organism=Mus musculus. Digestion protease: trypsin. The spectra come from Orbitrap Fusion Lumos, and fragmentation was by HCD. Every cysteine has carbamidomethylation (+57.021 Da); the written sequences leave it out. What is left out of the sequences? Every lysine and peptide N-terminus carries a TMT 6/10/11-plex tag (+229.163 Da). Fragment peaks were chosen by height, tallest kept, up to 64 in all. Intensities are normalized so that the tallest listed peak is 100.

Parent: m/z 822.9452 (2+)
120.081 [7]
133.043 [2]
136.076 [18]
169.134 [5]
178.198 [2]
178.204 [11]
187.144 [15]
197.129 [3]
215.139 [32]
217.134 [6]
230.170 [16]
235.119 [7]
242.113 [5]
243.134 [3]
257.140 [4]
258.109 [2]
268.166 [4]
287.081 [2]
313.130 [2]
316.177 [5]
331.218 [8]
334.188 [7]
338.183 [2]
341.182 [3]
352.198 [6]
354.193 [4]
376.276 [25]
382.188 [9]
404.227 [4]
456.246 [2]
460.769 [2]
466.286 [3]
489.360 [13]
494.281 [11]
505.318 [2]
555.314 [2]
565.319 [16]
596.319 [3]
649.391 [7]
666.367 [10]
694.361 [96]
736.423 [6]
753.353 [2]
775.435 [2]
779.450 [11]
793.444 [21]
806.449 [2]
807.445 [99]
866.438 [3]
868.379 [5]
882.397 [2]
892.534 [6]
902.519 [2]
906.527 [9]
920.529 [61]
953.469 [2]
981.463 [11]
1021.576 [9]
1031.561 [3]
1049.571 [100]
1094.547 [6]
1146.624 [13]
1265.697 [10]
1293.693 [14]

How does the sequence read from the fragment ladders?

Precursor m/z = 822.9452, charge = 2+, neutral mass = 1643.876 Da.

y series, C-terminal end first, starting from the mass of water plus a proton (19.018):
y2 215.139: +196.121 = a gap (could be P + V, in either order)
y3 352.198: +137.059 = H
y5 596.319: +244.121 = a gap (could be F + P, or L/I + M, in either order)
The last y ion falls 1048.56 short of MH+, which corresponds to unidentified residues

We read the b series from the N-terminus, starting from a proton (1.007):
b1 331.218: +330.211 = T with the terminal +229.16
b2 494.281: +163.063 = Y
b3 565.319: +71.038 = A
b4 694.361: +129.042 = E
b5 807.445: +113.084 = L/I
b6 920.529: +113.084 = L/I
b7 1049.571: +129.042 = E
b8 1146.624: +97.053 = P
b9 1293.693: +147.069 = F
Delta mass, final b ion to full peptide (MH+ minus water): 333.18 = unidentified residues

So far the sequence reads TYAELLEPFH(196.121 Da), with masses in place of the unread parts. Each L may be isoleucine.

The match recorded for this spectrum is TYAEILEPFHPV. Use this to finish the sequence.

PV accounts for the 196.121 gap (calc. 196.121).
Peptide mass: 1643.876 Da (calculated).

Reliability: 0.99
Matched peaks:
215.139  y2
352.198  y3
596.319  y5
331.218  b1
494.281  b2
565.319  b3
694.361  b4
807.445  b5
920.529  b6
1049.571  b7
1146.624  b8
1293.693  b9
197.129  y2-H2O
334.188  y3-H2O
902.519  b6-H2O
1031.561  b7-H2O
466.286  a2
666.367  a4
779.450  a5
892.534  a6
1021.576  a7
1265.697  a9
235.119  int HP
243.134  int EI
382.188  int PFH
120.081  Imm-F
136.076  Imm-Y
230.170  whole tag